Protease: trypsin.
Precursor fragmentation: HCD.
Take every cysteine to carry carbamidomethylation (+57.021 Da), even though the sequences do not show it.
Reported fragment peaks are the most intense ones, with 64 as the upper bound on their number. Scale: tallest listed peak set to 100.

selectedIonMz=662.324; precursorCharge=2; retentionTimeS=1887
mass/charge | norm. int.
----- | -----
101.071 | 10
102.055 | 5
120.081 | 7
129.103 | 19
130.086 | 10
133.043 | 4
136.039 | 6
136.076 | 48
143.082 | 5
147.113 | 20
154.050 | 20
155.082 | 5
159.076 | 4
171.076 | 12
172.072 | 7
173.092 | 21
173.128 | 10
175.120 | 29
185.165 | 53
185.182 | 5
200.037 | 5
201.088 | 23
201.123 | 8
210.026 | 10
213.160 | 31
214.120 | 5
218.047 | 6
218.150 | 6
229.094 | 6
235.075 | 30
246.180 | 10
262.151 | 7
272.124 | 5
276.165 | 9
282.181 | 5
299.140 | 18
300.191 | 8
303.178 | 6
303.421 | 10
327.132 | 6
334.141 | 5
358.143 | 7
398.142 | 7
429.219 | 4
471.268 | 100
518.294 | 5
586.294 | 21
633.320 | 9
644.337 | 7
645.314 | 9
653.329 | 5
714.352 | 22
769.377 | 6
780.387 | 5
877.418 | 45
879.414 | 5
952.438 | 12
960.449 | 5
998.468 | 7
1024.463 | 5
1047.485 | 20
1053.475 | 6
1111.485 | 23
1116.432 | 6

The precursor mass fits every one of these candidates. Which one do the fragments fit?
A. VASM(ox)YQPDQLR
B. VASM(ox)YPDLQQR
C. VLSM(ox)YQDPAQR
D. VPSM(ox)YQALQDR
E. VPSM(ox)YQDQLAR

Option C. In terms of matched b and y ions, the counts are 1 for A, 2 for B, 10 for C, 1 for D and 1 for E.

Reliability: confident
Fragment assignments: 175.12 = y1; 303.18 = y2; 471.27 = y4; 586.29 = y5; 714.35 = y6; 877.42 = y7; 1024.46 = y8; 1111.49 = y9; 213.16 = b2; 300.19 = b3; 960.45 = y8-CH4SO; 1047.49 = y9-CH4SO; 282.18 = b3-H2O; 429.22 = b4-H2O; 185.17 = a2; 173.13 = internal LS-CO; 201.12 = internal LS; 235.08 = internal SM(ox); 101.07 = imm. Q; 136.08 = imm. Y